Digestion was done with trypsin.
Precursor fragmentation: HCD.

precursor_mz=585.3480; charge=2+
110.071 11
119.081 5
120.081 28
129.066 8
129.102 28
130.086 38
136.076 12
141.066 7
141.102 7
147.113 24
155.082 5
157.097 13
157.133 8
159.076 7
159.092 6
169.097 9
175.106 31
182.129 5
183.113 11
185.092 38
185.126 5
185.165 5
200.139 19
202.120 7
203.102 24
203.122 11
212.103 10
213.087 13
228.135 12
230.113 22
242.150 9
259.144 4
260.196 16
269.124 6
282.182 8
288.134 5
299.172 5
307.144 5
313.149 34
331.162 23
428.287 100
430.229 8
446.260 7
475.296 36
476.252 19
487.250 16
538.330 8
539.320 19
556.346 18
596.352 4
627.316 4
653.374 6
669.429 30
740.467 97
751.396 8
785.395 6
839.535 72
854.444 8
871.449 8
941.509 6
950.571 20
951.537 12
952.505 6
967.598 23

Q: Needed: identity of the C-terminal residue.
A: Lysine (K)

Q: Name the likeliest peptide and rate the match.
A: TTQVALQPALK
Confidence in the match: 99%
Close rivals: -

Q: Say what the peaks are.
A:
mz,ion
428.287,y4
740.467,y7
839.535,y8
185.092,b2-H2O
130.086,y1-NH3
313.149,b3-H2O
175.106,a2
669.429,y6
129.102,y1-H2O
203.102,b2
147.113,y1
967.598,y9
331.162,b3
230.113,internal TQ
950.571,y9-NH3
539.320,y5-NH3
200.139,internal QV-CO
556.346,y5
260.196,y2
228.135,internal QV
212.103,internal TQ-H2O
242.150,internal LQ
169.097,internal PA
157.133,internal AL-CO
430.229,b4
282.182,internal PAL
202.120,internal TQ-CO
141.102,internal PA-CO
185.126,internal AL
299.172,internal QVA

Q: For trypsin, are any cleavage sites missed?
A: The peptide contains none.